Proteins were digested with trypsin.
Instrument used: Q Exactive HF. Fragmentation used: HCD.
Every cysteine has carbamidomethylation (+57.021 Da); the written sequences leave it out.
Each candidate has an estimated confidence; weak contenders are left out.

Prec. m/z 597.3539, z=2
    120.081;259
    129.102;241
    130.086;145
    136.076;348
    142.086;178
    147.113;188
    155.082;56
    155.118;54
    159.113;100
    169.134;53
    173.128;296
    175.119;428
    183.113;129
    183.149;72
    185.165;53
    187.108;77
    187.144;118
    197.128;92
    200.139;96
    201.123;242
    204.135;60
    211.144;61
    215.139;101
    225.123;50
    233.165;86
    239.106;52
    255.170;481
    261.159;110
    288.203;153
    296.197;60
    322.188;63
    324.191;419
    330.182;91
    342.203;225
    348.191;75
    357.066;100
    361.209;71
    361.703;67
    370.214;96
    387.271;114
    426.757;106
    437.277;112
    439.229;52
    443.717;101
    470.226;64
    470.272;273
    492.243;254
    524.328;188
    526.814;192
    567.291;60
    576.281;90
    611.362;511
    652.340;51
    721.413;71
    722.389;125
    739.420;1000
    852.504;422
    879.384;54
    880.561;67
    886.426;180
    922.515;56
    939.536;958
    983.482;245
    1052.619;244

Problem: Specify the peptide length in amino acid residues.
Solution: It has 10 residues.

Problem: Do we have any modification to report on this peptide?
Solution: Yes. The peptide carries the following: acetylation on the N-terminus.

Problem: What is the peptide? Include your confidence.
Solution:
1. [Acetyl]-VLSIQSHVIR [90%]

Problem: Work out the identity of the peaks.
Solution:
| m/z | ion |
|---|---|
| 142.086 | b1 |
| 173.128 | int. LS-CO |
| 175.119 | y1 |
| 183.113 | int. LS-H2O |
| 201.123 | int. LS |
| 255.170 | b2 |
| 288.203 | y2 |
| 324.191 | b3-H2O |
| 342.203 | b3 |
| 361.209 | y6-H2O++ |
| 361.703 | y6-NH3++ |
| 370.214 | y6++ |
| 387.271 | y3 |
| 426.757 | y7++ |
| 437.277 | b4-H2O |
| 470.272 | y8++ |
| 524.328 | y4 |
| 526.814 | y9++ |
| 611.362 | y5 |
| 721.413 | y6-H2O |
| 722.389 | y6-NH3 |
| 739.420 | y6 |
| 852.504 | y7 |
| 922.515 | y8-NH3 |
| 939.536 | y8 |
| 1052.619 | y9 |

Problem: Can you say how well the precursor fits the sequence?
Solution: That is an error of +0.4 ppm, since the calculated m/z is 597.3537.

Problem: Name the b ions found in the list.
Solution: b1, b2 and b3.

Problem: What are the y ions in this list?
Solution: y1, y2, y3, y4, y5, y6, y7, y8 and y9.